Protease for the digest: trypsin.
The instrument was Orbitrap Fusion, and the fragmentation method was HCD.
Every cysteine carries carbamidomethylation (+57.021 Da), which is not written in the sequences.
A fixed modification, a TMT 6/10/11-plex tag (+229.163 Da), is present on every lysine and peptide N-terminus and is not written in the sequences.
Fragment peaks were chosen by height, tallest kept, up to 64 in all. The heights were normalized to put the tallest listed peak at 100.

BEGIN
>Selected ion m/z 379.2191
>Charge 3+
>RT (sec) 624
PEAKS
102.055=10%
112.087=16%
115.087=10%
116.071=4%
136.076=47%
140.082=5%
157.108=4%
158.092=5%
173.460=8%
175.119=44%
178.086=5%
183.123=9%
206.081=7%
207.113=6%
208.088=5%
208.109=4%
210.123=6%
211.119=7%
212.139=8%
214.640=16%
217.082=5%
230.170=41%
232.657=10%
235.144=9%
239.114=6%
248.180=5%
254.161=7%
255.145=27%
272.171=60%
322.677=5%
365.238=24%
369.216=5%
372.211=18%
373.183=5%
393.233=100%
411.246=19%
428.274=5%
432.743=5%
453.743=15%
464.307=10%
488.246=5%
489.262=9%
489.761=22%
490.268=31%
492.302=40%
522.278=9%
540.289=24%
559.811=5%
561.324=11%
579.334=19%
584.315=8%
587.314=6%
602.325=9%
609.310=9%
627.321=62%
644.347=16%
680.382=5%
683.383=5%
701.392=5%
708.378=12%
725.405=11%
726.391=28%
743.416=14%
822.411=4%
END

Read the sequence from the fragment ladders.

For the precursor at m/z 379.2191 in charge state 3+, the neutral mass is 1134.635 Da.

y series, reading in from the C-terminus, initial value water plus a proton (19.018):
y1 175.119: +156.101 = R
y2 272.171: +97.052 = P
y3 428.274: +156.103 = R
y5 644.347: +216.073 = a gap, perhaps D + T, or E + S
y6 743.416: +99.069 = V
Subtract the last y ion from the whole peptide (MH+): 392.23 = Y with the terminal +229.16

b series | from N-terminus | start H+ (1.007):
b1 393.233: +392.226 = Y with the terminal +229.16
b2 492.302: +99.069 = V
b3 579.334: +87.032 = S
b4 708.378: +129.044 = E
Delta mass, final b ion to full peptide (MH+ minus water): 409.25 = a gap, not read here

Spectrum assigned to YVSERPR (calc. 1134.635 Da).

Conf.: 0.99
Assigned peaks:
- y1 +R, 175.119
- y2 +P, 272.171
- y3 +R, 428.274
- y3^2+, 214.640
- y5 +SE, 644.347
- y5^2+, 322.677
- y6 +V, 743.416
- y6^2+, 372.211
- b1 +Y, 393.233
- b2 +V, 492.302
- b3 +S, 579.334
- b4 +E, 708.378
- b5^2+ +R, 432.743
- y1-H2O, 157.108
- y1-NH3, 158.092
- y2-H2O, 254.161
- y2-NH3, 255.145
- y3-NH3, 411.246
- y4-NH3, 540.289
- y5-NH3, 627.321
- y6-H2O, 725.405
- y6-NH3, 726.391
- b3-H2O, 561.324
- a1, 365.238
- a2, 464.307
- a4, 680.382
- int. SE, 217.082
- int. SER, 373.183
- immonium E, 102.055
- immonium R-NH3, 112.087
- immonium Y, 136.076
- intact tag, 230.170